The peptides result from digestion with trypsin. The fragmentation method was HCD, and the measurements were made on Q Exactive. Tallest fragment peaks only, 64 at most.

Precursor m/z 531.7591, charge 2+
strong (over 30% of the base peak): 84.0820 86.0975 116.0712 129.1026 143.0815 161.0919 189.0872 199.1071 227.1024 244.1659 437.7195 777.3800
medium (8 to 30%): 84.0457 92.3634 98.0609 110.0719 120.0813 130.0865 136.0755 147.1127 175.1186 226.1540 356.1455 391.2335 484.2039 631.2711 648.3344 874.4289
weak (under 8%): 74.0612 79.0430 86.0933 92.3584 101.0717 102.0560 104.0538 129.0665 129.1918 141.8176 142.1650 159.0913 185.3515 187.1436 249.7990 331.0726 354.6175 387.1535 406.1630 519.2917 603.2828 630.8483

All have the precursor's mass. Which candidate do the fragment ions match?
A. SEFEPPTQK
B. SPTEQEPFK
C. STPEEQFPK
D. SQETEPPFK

C fits best.

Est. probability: 99%
Peaks accounted for: 74.0612: immonium T, 84.0457: immonium E-H2O, 84.0820: immonium K-NH3, 101.0717: immonium Q, 102.0560: immonium E, 120.0813: immonium F, 129.1026: y1-H2O, 130.0865: y1-NH3, 147.1127: y1, 161.0919: a2, 189.0872: b2, 199.1071: int(TP), 226.1540: y2-H2O, 227.1024: int(PE), 244.1659: y2, 356.1455: int(PEE), 387.1535: int(EEQ), 391.2335: y3, 437.7195: y7²⁺, 484.2039: int(PEEQ), 519.2917: y4, 631.2711: int(PEEQF), 648.3344: y5, 777.3800: y6, 874.4289: y7